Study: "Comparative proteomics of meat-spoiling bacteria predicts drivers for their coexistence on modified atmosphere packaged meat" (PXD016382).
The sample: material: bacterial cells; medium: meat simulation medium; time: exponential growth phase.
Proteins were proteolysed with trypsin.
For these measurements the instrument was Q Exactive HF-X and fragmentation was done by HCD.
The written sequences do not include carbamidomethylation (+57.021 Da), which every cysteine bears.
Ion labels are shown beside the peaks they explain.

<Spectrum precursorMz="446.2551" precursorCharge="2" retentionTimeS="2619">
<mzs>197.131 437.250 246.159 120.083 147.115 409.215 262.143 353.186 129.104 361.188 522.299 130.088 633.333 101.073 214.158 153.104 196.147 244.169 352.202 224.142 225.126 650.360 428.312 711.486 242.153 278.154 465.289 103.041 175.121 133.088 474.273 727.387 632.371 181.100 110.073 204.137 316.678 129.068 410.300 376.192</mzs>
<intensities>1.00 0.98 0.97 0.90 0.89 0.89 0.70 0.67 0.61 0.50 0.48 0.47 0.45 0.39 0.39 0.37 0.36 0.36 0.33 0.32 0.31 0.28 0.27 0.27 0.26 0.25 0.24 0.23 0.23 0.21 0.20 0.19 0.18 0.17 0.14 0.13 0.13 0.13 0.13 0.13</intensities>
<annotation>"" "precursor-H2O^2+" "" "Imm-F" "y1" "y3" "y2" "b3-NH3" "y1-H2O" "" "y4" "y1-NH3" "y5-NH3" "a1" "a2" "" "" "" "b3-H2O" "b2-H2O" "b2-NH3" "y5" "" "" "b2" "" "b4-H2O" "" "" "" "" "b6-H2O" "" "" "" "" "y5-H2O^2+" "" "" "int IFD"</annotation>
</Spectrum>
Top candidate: QLQIFDK (prob. 0.99)
Cleavages seen: 5 of 6
Protein: Cell division protein FtsA (ftsA, A0AAW9K7F0)